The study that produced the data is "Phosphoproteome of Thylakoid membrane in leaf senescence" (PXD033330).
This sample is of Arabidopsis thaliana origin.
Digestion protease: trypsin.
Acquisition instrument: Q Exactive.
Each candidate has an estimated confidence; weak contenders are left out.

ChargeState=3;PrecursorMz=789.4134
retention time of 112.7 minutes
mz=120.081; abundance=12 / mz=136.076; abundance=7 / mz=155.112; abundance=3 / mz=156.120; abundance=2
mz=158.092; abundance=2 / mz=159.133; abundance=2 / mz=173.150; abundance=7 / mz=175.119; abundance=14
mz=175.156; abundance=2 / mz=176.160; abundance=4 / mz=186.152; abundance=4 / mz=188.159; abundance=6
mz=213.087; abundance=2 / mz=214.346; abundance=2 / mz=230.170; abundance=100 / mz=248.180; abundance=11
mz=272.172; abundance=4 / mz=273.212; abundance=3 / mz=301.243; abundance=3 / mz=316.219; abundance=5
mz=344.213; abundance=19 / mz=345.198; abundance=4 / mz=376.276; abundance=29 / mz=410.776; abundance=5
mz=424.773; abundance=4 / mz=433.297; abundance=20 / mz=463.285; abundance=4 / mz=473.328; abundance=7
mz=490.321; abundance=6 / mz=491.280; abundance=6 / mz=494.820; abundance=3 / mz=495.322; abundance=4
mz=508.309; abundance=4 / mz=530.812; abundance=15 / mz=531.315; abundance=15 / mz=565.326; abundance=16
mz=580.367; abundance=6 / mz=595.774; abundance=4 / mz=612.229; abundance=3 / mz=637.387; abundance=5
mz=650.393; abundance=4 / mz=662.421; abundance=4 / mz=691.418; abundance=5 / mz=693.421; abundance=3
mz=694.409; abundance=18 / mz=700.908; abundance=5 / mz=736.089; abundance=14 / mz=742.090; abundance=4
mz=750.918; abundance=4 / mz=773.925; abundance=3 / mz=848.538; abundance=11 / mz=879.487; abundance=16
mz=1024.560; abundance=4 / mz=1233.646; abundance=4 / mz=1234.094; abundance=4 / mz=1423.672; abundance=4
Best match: [TMT6plex]-NFK[TMT6plex]PDS[Phospho]M[Oxidation]LGQGGFGK[TMT6plex]
Estimated confidence: confident
PTMs: a TMT 6/10/11-plex tag on the N-terminus, a TMT 6/10/11-plex tag on K3, phosphorylation on S6, oxidation on M7 and a TMT 6/10/11-plex tag on K15
Formula: C94[13C]12H168N22[15N]3O31PS
Precursor mass error: +3.1 ppm
Intensity explained: 62%
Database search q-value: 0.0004
Precursor neutral mass: 2365.218 Da
Order not shown by the fragments: P4-D5, S6-L8, G9-Q10
Explained peaks: tag ion 230.170; y1 376.276; y2 433.297; b1 344.213; y5 694.409; y7 879.487; b6-H3PO4++ 565.326; b5++ 13C 531.315; b5++ 530.812; F immonium 120.081; b3 848.538; y3 580.367; b2 491.280; y4 637.387; a1 316.219; a2 463.285; b3++ 424.773